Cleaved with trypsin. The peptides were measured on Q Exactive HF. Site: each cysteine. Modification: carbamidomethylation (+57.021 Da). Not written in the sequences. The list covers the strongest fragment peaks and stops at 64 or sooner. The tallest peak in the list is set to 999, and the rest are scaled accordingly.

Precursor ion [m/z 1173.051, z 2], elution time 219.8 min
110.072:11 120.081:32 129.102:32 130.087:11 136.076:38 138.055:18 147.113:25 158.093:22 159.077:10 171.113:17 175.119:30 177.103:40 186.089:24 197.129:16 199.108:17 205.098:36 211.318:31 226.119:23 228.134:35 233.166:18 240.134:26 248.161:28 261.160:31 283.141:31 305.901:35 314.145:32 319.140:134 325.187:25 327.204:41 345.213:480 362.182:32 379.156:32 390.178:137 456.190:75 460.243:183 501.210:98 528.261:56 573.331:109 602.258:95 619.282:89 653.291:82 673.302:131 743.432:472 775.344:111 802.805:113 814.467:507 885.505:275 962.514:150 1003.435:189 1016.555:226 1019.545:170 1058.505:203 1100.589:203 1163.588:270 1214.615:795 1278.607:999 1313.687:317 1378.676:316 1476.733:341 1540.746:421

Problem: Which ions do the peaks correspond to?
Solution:
* 1278.61 = y12
* 1214.62 = y12-CH4SO
* 814.47 = y8
* 345.21 = y3
* 743.43 = y7
* 1540.75 = y14
* 1313.69 = y13-CH4SO
* 885.51 = y9
* 1163.59 = y11
* 1016.56 = y10
* 460.24 = y4
* 390.18 = b4
* 319.14 = b3
* 573.33 = y5
* 501.21 = b5-NH3
* 602.26 = b6-NH3
* 619.28 = b6
* 327.20 = y3-H2O
* 177.10 = a2
* 136.08 = imm Y
* 205.10 = b2
* 120.08 = imm F
* 129.10 = y1-H2O
* 314.15 = int NAQ
* 362.18 = a4
* 248.16 = y2
* 147.11 = y1
* 186.09 = int NA
* 158.09 = int NA-CO
* 199.11 = int PT
* 171.11 = int GI
* 130.09 = y1-NH3
* 159.08 = int TG

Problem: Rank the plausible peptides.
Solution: GFNAQTGEYVDM(ox)MAAGIIDPTK
ID confidence: highly likely, 95%
Alternative assignments: GFNAQTGEYVDMM(ox)AAGIIDPTK (less likely, 5%)
The site of the modification is ambiguous.

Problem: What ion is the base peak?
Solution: What appears at m/z 1278.607 is y12, namely the last 12 residues (DMMAAGIIDPTK), charge 1+.